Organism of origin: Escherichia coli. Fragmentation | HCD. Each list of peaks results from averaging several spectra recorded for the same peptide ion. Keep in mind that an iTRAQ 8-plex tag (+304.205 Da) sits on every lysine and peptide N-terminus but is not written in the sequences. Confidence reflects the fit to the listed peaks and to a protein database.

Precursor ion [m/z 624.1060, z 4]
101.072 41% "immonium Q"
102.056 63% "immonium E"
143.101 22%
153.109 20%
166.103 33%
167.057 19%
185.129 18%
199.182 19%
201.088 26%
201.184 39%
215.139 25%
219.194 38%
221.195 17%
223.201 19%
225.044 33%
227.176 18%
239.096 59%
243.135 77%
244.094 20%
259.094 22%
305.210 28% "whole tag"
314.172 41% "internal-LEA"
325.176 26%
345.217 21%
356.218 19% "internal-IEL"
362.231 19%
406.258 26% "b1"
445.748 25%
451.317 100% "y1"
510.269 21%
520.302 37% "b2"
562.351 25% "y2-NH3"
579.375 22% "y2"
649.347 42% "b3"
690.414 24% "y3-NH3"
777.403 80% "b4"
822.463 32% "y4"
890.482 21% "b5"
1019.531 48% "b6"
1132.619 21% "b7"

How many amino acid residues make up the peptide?
It has 16 residues.

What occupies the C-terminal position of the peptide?
It is lysine (K).

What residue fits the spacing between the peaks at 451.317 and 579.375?
A residue mass of 128.059, that of glutamine (Q), matches the observed gap of 128.058.

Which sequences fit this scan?
TNEQIELLEALLDQQK, probability 0.99

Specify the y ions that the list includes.
y1, y2 and y4.

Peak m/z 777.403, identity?
m/z 777.403 = b4; the first 4 residues (TNEQ), charge 1+.